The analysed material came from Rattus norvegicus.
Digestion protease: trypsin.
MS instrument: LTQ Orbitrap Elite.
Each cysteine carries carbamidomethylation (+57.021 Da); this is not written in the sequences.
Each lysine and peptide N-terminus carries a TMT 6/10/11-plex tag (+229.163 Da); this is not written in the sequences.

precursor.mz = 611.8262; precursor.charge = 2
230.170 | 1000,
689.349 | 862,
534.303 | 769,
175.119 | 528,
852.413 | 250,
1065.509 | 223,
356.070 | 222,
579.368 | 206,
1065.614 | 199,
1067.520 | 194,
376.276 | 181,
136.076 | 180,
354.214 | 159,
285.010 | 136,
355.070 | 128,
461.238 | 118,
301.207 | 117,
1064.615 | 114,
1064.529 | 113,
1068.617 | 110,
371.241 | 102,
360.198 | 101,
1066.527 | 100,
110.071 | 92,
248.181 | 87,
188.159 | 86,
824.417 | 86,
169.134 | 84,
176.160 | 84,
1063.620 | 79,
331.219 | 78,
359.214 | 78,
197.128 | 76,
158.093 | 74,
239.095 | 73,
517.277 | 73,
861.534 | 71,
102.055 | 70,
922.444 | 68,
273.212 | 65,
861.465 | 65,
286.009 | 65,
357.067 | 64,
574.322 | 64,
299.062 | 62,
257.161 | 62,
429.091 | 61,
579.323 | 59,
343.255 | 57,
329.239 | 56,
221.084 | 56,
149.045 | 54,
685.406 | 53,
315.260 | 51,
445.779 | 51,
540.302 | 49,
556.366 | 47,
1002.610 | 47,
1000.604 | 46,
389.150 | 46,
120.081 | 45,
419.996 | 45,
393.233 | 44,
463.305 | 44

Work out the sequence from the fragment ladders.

The uncharged mass of the precursor at m/z 611.8262 (2+) is 1221.638 Da.

Stepping through the y ions from the C-terminus, beginning from water plus a proton (19.018):
y1 175.119: +156.101 = R
y3 371.241: +196.122 = a mass that would fit P + V
y4 534.303: +163.062 = Y
y ion 922.444: +388.141 = an open gap
Subtract the last y ion from the whole peptide (MH+): 300.20 = A with the terminal +229.16

b fragments, read from the N-terminus, starting with one proton (1.007):
b1 301.207: +300.200 = A with the terminal +229.16
b2 461.238: +160.031 = C(+57.02)
b3 574.322: +113.084 = L/I
b4 689.349: +115.027 = D
b5 852.413: +163.064 = Y
Mass difference, last b ion to MH+ minus H2O: 352.22 = an open gap

That gives ACLDY<196.122>R; these steps do not settle the rest. Leu and Ile weigh the same, so both are written L.

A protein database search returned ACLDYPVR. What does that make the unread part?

196.122 = PV (calculated 196.121)
Its calculated mass is 1221.638 Da, and the precursor gives 1221.638.

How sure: confident
Fragment ions: 175.119 [y1], 371.241 [y3], 534.303 [y4], 922.444 [y7], 301.207 [b1], 461.238 [b2], 574.322 [b3], 689.349 [b4], 852.413 [b5], 158.093 [y1-NH3], 257.161 [y2-NH3], 354.214 [y3-NH3], 517.277 [y4-NH3], 273.212 [a1], 824.417 [a5], 169.134 [PV-CO internal], 197.128 [PV internal], 389.150 [CLD internal], 136.076 [immonium Y], 230.170 [cleaved tag]